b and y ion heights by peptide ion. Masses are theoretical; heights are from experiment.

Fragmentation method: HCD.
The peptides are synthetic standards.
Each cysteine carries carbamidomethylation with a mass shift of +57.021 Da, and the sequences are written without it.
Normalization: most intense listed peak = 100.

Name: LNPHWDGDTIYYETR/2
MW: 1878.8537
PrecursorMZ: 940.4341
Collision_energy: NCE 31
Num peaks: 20
175.119 2 y1
228.134 9 b2
276.167 9 y2
405.209 2 y3
462.246 10 b4
568.273 5 y4
731.336 7 y5
763.352 2 b6
778.344 38 y12^2
826.871 100 y13^2
883.892 2 y14^2
935.401 2 b8
945.468 12 y7
1060.495 4 y8
1117.516 18 y9
1232.543 30 y10
1312.596 1 b11
1418.622 45 y11
1555.681 7 y12
1652.734 2 y13

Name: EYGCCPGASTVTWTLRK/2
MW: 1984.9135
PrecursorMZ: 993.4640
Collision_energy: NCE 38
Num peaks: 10
517.346 8 y4
703.425 10 y5
804.473 28 y6
903.541 9 y7
1004.589 12 y8
1091.621 40 y9
1162.658 11 y10
1219.679 23 y11
1316.732 100 y12
1476.763 13 y13

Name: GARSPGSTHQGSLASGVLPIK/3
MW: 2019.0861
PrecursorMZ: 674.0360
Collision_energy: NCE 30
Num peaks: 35
129.066 1 b2
147.113 36 y1
260.197 7 y2
285.167 7 b3
357.250 100 y3
372.199 2 b4
426.210 33 b9^2
470.334 20 y4
490.239 70 b10^2
518.750 27 b11^2
526.273 2 b6
562.266 32 b12^2
569.402 2 y5
613.305 10 b7
618.808 24 b13^2
626.424 6 y6
653.878 10 y13^2
654.326 28 b14^2
697.842 13 b15^2
713.456 19 y7
714.353 39 b8
726.353 66 b16^2
775.887 74 b17^2
784.493 26 y8
824.954 3 y17^2
832.429 54 b18^2
851.412 33 b9
868.471 2 y18^2
880.956 5 b19^2
897.577 9 y9
937.498 4 b20^2
979.470 3 b10
984.609 10 y10
1041.630 48 y11
1169.689 15 y12

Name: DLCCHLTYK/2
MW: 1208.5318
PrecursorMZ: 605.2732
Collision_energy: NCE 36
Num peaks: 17
147.113 100 y1
229.118 37 b2
310.176 77 y2
331.187 4 y5^2
389.149 23 b3
411.224 63 y3
491.218 55 y7^2
524.308 50 y4
547.760 15 y8^2
549.180 5 b4
661.367 48 y5
686.238 42 b5
799.323 30 b6
821.397 58 y6
900.370 20 b7
981.428 76 y7
1063.434 2 b8

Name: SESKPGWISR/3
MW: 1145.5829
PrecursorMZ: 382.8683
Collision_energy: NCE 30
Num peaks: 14
175.119 6 y1
188.121 1 y3^2
217.082 10 b2
262.151 15 y2
281.161 1 y4^2
358.198 31 y6^2
375.235 17 y3
422.245 5 y7^2
530.283 2 y9^2
561.314 8 y4
618.336 19 y5
715.389 100 y6
772.362 1 b7
843.484 1 y7

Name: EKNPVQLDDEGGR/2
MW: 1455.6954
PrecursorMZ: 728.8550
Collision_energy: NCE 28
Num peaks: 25
175.119 1 y1
232.140 1 y2
258.145 16 b2
289.162 7 y3
372.188 50 b3
418.204 17 y4
445.204 1 y8^2
469.241 1 b4
494.738 1 y9^2
533.231 10 y5
543.265 19 y10^2
568.309 4 b5
600.286 25 y11^2
648.258 18 y6
664.334 9 y12^2
696.367 3 b6
761.342 26 y7
809.452 2 b7
889.401 31 y8
924.479 3 b8
988.469 9 y9
1039.505 4 b9
1085.522 100 y10
1168.548 1 b10
1199.565 34 y11

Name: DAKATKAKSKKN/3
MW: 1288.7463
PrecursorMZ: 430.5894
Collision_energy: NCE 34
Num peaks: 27
131.081 2 y2^2
133.061 86 y1
187.071 23 b2
244.129 7 b5^2
261.156 25 y2
302.692 8 y5^2
315.166 4 b3
338.211 13 y6^2
343.695 4 b7^2
386.203 18 b4
389.251 6 y3
402.259 14 y7^2
407.743 9 b8^2
451.259 4 b9^2
452.782 28 y8^2
476.283 32 y4
487.251 10 b5
488.301 100 y9^2
515.306 12 b10^2
552.348 43 y10^2
579.354 17 b11^2
587.867 8 y11^2
604.378 16 y5
615.346 13 b6
675.415 13 y6
686.383 4 b7
803.510 3 y7

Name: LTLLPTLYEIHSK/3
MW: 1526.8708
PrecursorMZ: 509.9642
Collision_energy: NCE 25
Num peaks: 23
147.113 1 y1
215.139 25 b2
234.145 3 y2
328.223 7 b3
371.204 3 y3
388.701 6 y6^2
441.307 4 b4
445.243 2 y7^2
484.288 3 y4
495.766 1 y8^2
538.360 1 b5
544.293 100 y9^2
600.835 22 y10^2
613.330 7 y5
639.408 2 b6
657.377 12 y11^2
707.901 9 y12^2
752.492 1 b7
776.394 15 y6
889.478 7 y7
990.525 5 y8
1087.578 24 y9
1200.662 1 y10

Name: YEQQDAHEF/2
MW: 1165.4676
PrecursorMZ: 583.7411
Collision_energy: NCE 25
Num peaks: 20
166.086 7 y1
293.113 87 b2
295.129 4 y2
373.659 2 y6^2
421.172 21 b3
432.188 22 y3
436.680 5 b7^2
437.688 37 y7^2
501.202 18 b8^2
502.209 10 y8^2
503.225 21 y4
549.230 6 b4
618.252 44 y5
664.257 6 b5
735.294 3 b6
746.310 46 y6
872.353 7 b7
874.369 100 y7
1001.396 3 b8
1003.412 33 y8

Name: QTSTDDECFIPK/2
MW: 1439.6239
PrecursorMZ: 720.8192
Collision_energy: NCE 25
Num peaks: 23
147.113 4 y1
230.114 16 b2
244.166 100 y2
317.146 2 b3
357.250 9 y3
418.193 1 b4
504.318 3 y4
533.220 1 b5
562.750 3 y9^2
606.266 2 y10^2
648.247 1 b6
656.790 1 y11^2
664.349 8 y5
777.290 3 b7
793.391 8 y6
908.418 13 y7
937.320 1 b8
1023.445 17 y8
1084.389 1 b9
1124.493 8 y9
1197.473 4 b10
1211.525 24 y10
1312.573 4 y11

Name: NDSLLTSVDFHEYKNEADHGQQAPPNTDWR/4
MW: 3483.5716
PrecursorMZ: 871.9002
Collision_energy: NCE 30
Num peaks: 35
175.119 8 y1
230.077 90 b2
317.109 42 b3
361.198 100 y2
430.193 25 b4
443.214 25 y7^2
543.277 12 b5
703.832 16 y12^2
761.345 4 y13^2
761.346 4 b13^2
788.369 18 y6
796.864 4 y14^2
798.360 4 y20^3
847.383 13 y21^3
861.385 4 y15^2
885.421 96 y7
885.725 7 y22^3
918.406 9 y16^2
918.748 9 y23^3
947.759 38 y24^3
956.458 28 y8
981.441 85 y25^3
982.454 44 y17^2
982.455 44 b17^2
1019.136 60 y26^3
1056.831 17 y27^3
1063.986 10 y18^2
1084.517 12 y9
1085.841 15 y28^3
1128.507 12 y19^2
1197.036 8 y20^2
1269.597 14 y11
1270.571 8 y21^2
1328.084 5 y22^2
1406.656 5 y12

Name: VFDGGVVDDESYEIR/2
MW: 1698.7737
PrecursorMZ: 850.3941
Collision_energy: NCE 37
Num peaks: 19
175.119 35 y1
247.144 14 b2
288.203 55 y2
362.171 8 b3
417.246 8 y3
419.193 1 b4
476.214 15 b5
575.282 2 b6
580.309 9 y4
667.341 35 y5
796.384 64 y6
911.411 63 y7
1026.438 75 y8
1125.506 100 y9
1224.574 17 y10
1281.596 16 y11
1338.617 42 y12
1453.644 37 y13
1600.713 4 y14

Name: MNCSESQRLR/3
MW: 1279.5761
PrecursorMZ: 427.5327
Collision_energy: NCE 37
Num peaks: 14
175.119 62 y1
246.091 11 b2
286.685 7 y4^2
288.203 23 y2
330.201 52 y5^2
394.722 26 y6^2
438.238 59 y7^2
444.304 2 y3
518.254 80 y8^2
572.363 2 y4
575.275 100 y9^2
659.395 7 y5
788.437 4 y6
875.469 6 y7